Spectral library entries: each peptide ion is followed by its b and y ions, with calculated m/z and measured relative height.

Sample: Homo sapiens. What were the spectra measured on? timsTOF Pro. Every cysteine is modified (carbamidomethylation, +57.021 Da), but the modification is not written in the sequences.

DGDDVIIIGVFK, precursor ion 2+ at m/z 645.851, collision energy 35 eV
  Mz 288.083 relInt 897 label b3
  Mz 294.181 relInt 516 label y2
  Mz 403.110 relInt 299 label b4
  Mz 450.271 relInt 414 label y4
  Mz 502.178 relInt 528 label b5
  Mz 563.355 relInt 286 label y5
  Mz 615.262 relInt 687 label b6
  Mz 676.439 relInt 675 label y6
  Mz 728.346 relInt 433 label b7
  Mz 789.523 relInt 999 label y7
  Mz 841.430 relInt 375 label b8
  Mz 888.592 relInt 146 label y8
  Mz 1003.619 relInt 420 label y9
  Mz 1118.646 relInt 535 label y10

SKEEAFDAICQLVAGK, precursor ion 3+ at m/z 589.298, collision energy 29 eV
  Mz 204.134 relInt 999 label y2
  Mz 345.177 relInt 371 label b3
  Mz 374.240 relInt 670 label y4
  Mz 388.210 relInt 688 label y7 2+
  Mz 404.180 relInt 664 label b7 2+
  Mz 444.752 relInt 628 label y8 2+
  Mz 474.219 relInt 305 label b4
  Mz 487.324 relInt 359 label y5
  Mz 545.257 relInt 724 label b5
  Mz 576.255 relInt 634 label b10 2+
  Mz 615.382 relInt 646 label y6
  Mz 692.325 relInt 425 label b6
  Mz 775.413 relInt 539 label y7
  Mz 807.352 relInt 706 label b7
  Mz 878.389 relInt 311 label b8
  Mz 888.497 relInt 449 label y8
  Mz 991.473 relInt 329 label b9
  Mz 1074.561 relInt 245 label y10

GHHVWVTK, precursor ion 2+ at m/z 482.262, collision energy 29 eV
  Mz 332.147 relInt 999 label b3
  Mz 533.308 relInt 588 label y4
  Mz 617.294 relInt 280 label b5
  Mz 632.377 relInt 570 label y5
  Mz 716.363 relInt 756 label b6
  Mz 769.436 relInt 654 label y6
  Mz 906.494 relInt 383 label y7

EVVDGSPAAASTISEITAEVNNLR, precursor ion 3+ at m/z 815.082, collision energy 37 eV
  Mz 288.203 relInt 224 label y2
  Mz 328.187 relInt 332 label b3
  Mz 402.246 relInt 268 label y3
  Mz 408.222 relInt 300 label y7 2+
  Mz 443.214 relInt 245 label b4
  Mz 500.235 relInt 198 label b5
  Mz 515.288 relInt 250 label y9 2+
  Mz 516.289 relInt 539 label y4
  Mz 587.267 relInt 376 label b6
  Mz 615.357 relInt 285 label y5
  Mz 730.391 relInt 195 label y13 2+
  Mz 744.400 relInt 999 label y6
  Mz 755.357 relInt 163 label b8
  Mz 773.907 relInt 253 label y14 2+
  Mz 809.426 relInt 201 label y15 2+
  Mz 815.437 relInt 143 label y7
  Mz 826.394 relInt 230 label b9
  Mz 897.431 relInt 291 label b10
  Mz 916.485 relInt 300 label y8
  Mz 928.989 relInt 146 label y18 2+
  Mz 984.463 relInt 218 label b11
  Mz 1029.569 relInt 282 label y9
  Mz 1058.529 relInt 262 label y21 2+
  Mz 1085.511 relInt 184 label b12
  Mz 1157.598 relInt 248 label y23 2+
  Mz 1158.611 relInt 175 label y10
  Mz 1198.595 relInt 285 label b13
  Mz 1245.643 relInt 224 label y11
  Mz 1285.627 relInt 137 label b14
  Mz 1358.727 relInt 119 label y12
  Mz 1414.670 relInt 224 label b15
  Mz 1546.807 relInt 271 label y14

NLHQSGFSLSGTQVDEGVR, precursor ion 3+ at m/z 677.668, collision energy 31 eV
  Mz 331.209 relInt 528 label y3
  Mz 436.206 relInt 500 label b8 2+
  Mz 452.230 relInt 319 label y8 2+
  Mz 460.251 relInt 361 label y4
  Mz 493.252 relInt 109 label b4
  Mz 524.257 relInt 219 label y10 2+
  Mz 536.265 relInt 609 label b10 2+
  Mz 575.278 relInt 699 label y5
  Mz 580.284 relInt 224 label b5
  Mz 615.299 relInt 571 label b12 2+
  Mz 637.305 relInt 371 label b6
  Mz 674.347 relInt 999 label y6
  Mz 679.328 relInt 719 label b13 2+
  Mz 728.863 relInt 442 label b14 2+
  Mz 784.374 relInt 885 label b7
  Mz 786.376 relInt 304 label b15 2+
  Mz 802.405 relInt 400 label y7
  Mz 850.897 relInt 380 label b16 2+
  Mz 871.406 relInt 619 label b8
  Mz 903.453 relInt 376 label y8
  Mz 960.474 relInt 599 label y9
  Mz 984.490 relInt 114 label b9
  Mz 1047.506 relInt 509 label y10
  Mz 1071.522 relInt 419 label b10
  Mz 1128.543 relInt 376 label b11
  Mz 1160.591 relInt 433 label y11
  Mz 1229.591 relInt 404 label b12

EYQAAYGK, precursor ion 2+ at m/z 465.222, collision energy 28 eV
  Mz 204.134 relInt 546 label y2
  Mz 293.113 relInt 424 label b2
  Mz 367.198 relInt 243 label y3
  Mz 438.235 relInt 386 label y4
  Mz 509.272 relInt 630 label y5
  Mz 637.330 relInt 999 label y6
  Mz 800.394 relInt 92 label y7

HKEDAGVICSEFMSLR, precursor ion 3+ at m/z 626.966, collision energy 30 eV
  Mz 288.203 relInt 549 label y2
  Mz 375.235 relInt 386 label y3
  Mz 505.740 relInt 470 label b9 2+
  Mz 506.276 relInt 455 label y4
  Mz 515.228 relInt 311 label y8 2+
  Mz 571.770 relInt 450 label y9 2+
  Mz 581.268 relInt 475 label b5
  Mz 613.777 relInt 495 label b11 2+
  Mz 638.289 relInt 410 label b6
  Mz 653.344 relInt 544 label y5
  Mz 737.358 relInt 999 label b7
  Mz 782.387 relInt 485 label y6
  Mz 850.442 relInt 208 label b8
  Mz 869.419 relInt 455 label y7
  Mz 871.416 relInt 252 label y15 2+
  Mz 1010.472 relInt 262 label b9
  Mz 1029.449 relInt 237 label y8
  Mz 1142.533 relInt 178 label y9

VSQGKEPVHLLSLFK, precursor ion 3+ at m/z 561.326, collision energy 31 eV
  Mz 294.181 relInt 824 label y2
  Mz 315.166 relInt 341 label b3
  Mz 429.266 relInt 801 label y7 2+
  Mz 494.297 relInt 285 label y4
  Mz 527.326 relInt 888 label y9 2+
  Mz 607.381 relInt 999 label y5
  Mz 638.356 relInt 753 label b12 2+
  Mz 684.406 relInt 682 label y12 2+
  Mz 720.465 relInt 833 label y6
  Mz 726.378 relInt 523 label b7
  Mz 791.951 relInt 738 label y14 2+
  Mz 857.524 relInt 460 label y7
  Mz 1053.646 relInt 325 label y9
  Mz 1182.688 relInt 500 label y10
  Mz 1367.805 relInt 507 label y12

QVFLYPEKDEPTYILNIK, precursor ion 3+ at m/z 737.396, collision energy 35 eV
  Mz 228.134 relInt 454 label b2
  Mz 244.166 relInt 316 label y4 2+
  Mz 374.240 relInt 391 label y3
  Mz 375.203 relInt 216 label b3
  Mz 382.239 relInt 308 label y6 2+
  Mz 481.289 relInt 545 label y8 2+
  Mz 487.324 relInt 250 label y4
  Mz 488.287 relInt 370 label b4
  Mz 600.408 relInt 458 label y5
  Mz 651.350 relInt 320 label b5
  Mz 667.372 relInt 420 label y11 2+
  Mz 724.359 relInt 387 label b12 2+
  Mz 731.893 relInt 370 label y12 2+
  Mz 763.471 relInt 154 label y6
  Mz 780.419 relInt 833 label y13 2+
  Mz 861.951 relInt 766 label y14 2+
  Mz 862.432 relInt 529 label b14 2+
  Mz 864.519 relInt 270 label y7
  Mz 918.493 relInt 999 label y15 2+
  Mz 961.572 relInt 241 label y8
  Mz 992.027 relInt 329 label y16 2+
  Mz 1041.562 relInt 395 label y17 2+
  Mz 1090.614 relInt 37 label y9
  Mz 1205.641 relInt 316 label y10
  Mz 1249.610 relInt 200 label b10

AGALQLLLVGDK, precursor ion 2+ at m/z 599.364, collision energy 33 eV
  Mz 313.187 relInt 999 label b4
  Mz 319.161 relInt 715 label y3
  Mz 418.230 relInt 652 label y4
  Mz 441.246 relInt 708 label b5
  Mz 531.314 relInt 680 label y5
  Mz 644.398 relInt 721 label y6
  Mz 757.482 relInt 874 label y7
  Mz 885.540 relInt 923 label y8

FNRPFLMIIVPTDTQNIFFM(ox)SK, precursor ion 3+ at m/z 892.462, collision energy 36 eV
  Mz 453.736 relInt 760 label b7 2+
  Mz 515.755 relInt 395 label y8 2+
  Mz 528.249 relInt 544 label y4
  Mz 566.820 relInt 879 label b9 2+
  Mz 616.355 relInt 895 label b10 2+
  Mz 675.317 relInt 418 label y5
  Mz 722.842 relInt 879 label y12 2+
  Mz 775.425 relInt 507 label b6
  Mz 788.401 relInt 649 label y6
  Mz 887.471 relInt 999 label b15 2+
  Mz 902.444 relInt 768 label y7
  Mz 906.465 relInt 813 label b7
  Mz 1019.549 relInt 283 label b8
  Mz 1030.503 relInt 552 label y8
  Mz 1131.550 relInt 231 label y9
  Mz 1132.634 relInt 276 label b9
  Mz 1231.702 relInt 626 label b10
  Mz 1347.625 relInt 388 label y11
  Mz 1444.678 relInt 75 label y12

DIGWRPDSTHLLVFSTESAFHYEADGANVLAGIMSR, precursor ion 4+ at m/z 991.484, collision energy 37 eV
  Mz 286.140 relInt 999 label b3
  Mz 393.191 relInt 249 label y3
  Mz 480.768 relInt 519 label y9 2+
  Mz 563.297 relInt 266 label y5
  Mz 583.273 relInt 511 label b10 2+
  Mz 634.334 relInt 240 label y6
  Mz 639.815 relInt 409 label b11 2+
  Mz 696.357 relInt 488 label b12 2+
  Mz 745.891 relInt 422 label b13 2+
  Mz 747.418 relInt 329 label y7
  Mz 852.412 relInt 480 label y16 2+
  Mz 925.946 relInt 657 label y17 2+
  Mz 960.530 relInt 293 label y9
  Mz 961.465 relInt 471 label y18 2+
  Mz 1004.981 relInt 253 label y19 2+
  Mz 1021.503 relInt 377 label b18 2+
  Mz 1028.480 relInt 400 label b9
  Mz 1237.076 relInt 178 label y23 2+
  Mz 1286.610 relInt 369 label y24 2+
  Mz 1343.152 relInt 382 label y25 2+

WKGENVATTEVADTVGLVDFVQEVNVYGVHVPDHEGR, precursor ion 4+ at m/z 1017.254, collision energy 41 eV
  Mz 473.728 relInt 557 label y8 2+
  Mz 498.242 relInt 519 label y4
  Mz 608.304 relInt 650 label b11 2+
  Mz 615.289 relInt 431 label b5
  Mz 701.336 relInt 742 label b13 2+
  Mz 710.322 relInt 530 label y6
  Mz 714.357 relInt 289 label b6
  Mz 751.860 relInt 470 label b14 2+
  Mz 785.394 relInt 360 label b7
  Mz 789.395 relInt 748 label y14 2+
  Mz 809.390 relInt 410 label y7
  Mz 829.905 relInt 328 label b16 2+
  Mz 853.916 relInt 180 label y15 2+
  Mz 886.442 relInt 295 label b8
  Mz 886.447 relInt 846 label b17 2+
  Mz 917.945 relInt 431 label y16 2+
  Mz 935.981 relInt 377 label b18 2+
  Mz 946.449 relInt 366 label y8
  Mz 967.479 relInt 742 label y17 2+
  Mz 987.489 relInt 262 label b9
  Mz 993.494 relInt 999 label b19 2+
  Mz 1041.014 relInt 742 label y18 2+
  Mz 1098.527 relInt 344 label y19 2+
  Mz 1102.539 relInt 382 label y10
  Mz 1116.532 relInt 224 label b10
  Mz 1116.563 relInt 502 label b21 2+
  Mz 1148.061 relInt 546 label y20 2+
  Mz 1204.603 relInt 835 label y21 2+
  Mz 1215.600 relInt 257 label b11
  Mz 1233.114 relInt 753 label y22 2+
  Mz 1282.648 relInt 339 label y23 2+
  Mz 1333.172 relInt 524 label y24 2+
  Mz 1390.686 relInt 382 label y25 2+
  Mz 1401.664 relInt 115 label b13
  Mz 1426.204 relInt 284 label y26 2+
  Mz 1502.712 relInt 175 label b14
  Mz 1601.781 relInt 191 label b15

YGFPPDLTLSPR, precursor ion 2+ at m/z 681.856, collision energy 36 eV
  Mz 221.092 relInt 894 label b2
  Mz 272.172 relInt 68 label y2
  Mz 368.160 relInt 999 label b3
  Mz 472.288 relInt 661 label y4
  Mz 686.420 relInt 548 label y6
  Mz 801.446 relInt 541 label y7
  Mz 898.499 relInt 526 label y8
  Mz 995.552 relInt 458 label y9
  Mz 1199.642 relInt 503 label y11